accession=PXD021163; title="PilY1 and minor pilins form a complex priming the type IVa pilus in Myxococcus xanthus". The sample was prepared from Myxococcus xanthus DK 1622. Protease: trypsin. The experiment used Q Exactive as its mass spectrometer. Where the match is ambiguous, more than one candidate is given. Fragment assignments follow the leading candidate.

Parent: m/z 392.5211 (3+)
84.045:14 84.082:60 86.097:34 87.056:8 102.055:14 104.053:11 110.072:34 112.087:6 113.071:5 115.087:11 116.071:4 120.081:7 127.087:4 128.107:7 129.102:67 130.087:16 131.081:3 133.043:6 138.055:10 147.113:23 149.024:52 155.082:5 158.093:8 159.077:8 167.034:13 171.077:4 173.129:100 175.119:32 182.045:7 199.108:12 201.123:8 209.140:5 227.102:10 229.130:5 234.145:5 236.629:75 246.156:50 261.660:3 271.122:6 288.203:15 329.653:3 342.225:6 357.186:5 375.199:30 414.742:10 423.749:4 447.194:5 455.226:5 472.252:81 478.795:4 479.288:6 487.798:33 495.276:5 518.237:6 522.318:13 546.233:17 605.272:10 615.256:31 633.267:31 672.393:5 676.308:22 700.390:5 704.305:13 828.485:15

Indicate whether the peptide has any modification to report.
No.

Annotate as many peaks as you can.
175.119 y1; 246.156 y2; 375.199 y3; 472.252 y4; 236.629 y4++; 546.233 b4; 633.267 b5; 704.305 b6; 158.093 y1-NH3; 229.130 y2-NH3; 357.186 y3-H2O; 455.226 y4-NH3; 271.122 b2-NH3; 615.256 b5-H2O; 518.237 a4; 605.272 a5; 676.308 a6; 84.045 E-H2O immonium; 102.055 E immonium; 104.053 M immonium; 112.087 R-NH3 immonium

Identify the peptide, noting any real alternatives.
MREESAPEAR (prob. 0.99)

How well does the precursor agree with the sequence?
Calculated m/z: 392.5206; error: +1.2 ppm.

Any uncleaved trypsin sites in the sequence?
Missed sites: 1, after R2.

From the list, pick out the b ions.
b4, b5 and b6.

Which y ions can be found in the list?
y1, y2, y3 and y4.